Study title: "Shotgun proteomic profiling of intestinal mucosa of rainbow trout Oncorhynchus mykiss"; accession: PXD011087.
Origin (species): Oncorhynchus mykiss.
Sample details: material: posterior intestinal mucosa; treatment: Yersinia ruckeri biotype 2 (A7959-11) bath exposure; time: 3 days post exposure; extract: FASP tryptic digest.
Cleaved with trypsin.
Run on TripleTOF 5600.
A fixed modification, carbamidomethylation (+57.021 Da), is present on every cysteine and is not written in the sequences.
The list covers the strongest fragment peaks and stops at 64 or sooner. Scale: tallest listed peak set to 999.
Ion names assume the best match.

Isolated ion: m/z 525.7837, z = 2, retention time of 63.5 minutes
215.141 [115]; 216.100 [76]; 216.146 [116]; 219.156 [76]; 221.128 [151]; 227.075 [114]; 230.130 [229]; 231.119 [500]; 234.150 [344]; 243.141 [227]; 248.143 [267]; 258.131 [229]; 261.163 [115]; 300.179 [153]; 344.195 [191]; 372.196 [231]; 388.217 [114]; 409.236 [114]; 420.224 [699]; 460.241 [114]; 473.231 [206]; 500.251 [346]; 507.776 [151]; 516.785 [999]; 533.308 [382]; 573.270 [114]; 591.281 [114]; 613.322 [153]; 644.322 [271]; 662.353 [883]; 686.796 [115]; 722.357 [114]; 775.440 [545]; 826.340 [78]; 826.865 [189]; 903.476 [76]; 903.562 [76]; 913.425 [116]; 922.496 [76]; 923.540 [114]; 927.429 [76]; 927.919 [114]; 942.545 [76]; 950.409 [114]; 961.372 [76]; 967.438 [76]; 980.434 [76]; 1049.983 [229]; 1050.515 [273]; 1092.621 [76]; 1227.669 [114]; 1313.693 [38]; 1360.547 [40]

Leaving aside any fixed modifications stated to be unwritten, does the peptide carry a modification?
None.

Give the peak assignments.
y3 (420.224); y4 (533.308); y5 (662.353); y6 (775.440); y6++ (388.217); y7 (922.496); b3-NH3 (372.196); b4-H2O (500.251); a2 (248.143); precursor-H2O++ (516.785)

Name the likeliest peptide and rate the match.
QFLEIWSK (99%)

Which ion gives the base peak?
The signal at m/z 516.785 is annotated precursor-H2O++: the whole peptide after loss of water.

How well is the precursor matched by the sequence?
The calculated m/z equals 525.7846; accordingly, the error equals -1.6 ppm.

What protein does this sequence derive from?
Acylamino-acid-releasing enzyme (GSONMT00026648001, A0A060Y6B3), residues 135 to 142; the same sequence is also encoded elsewhere (other genes: 1).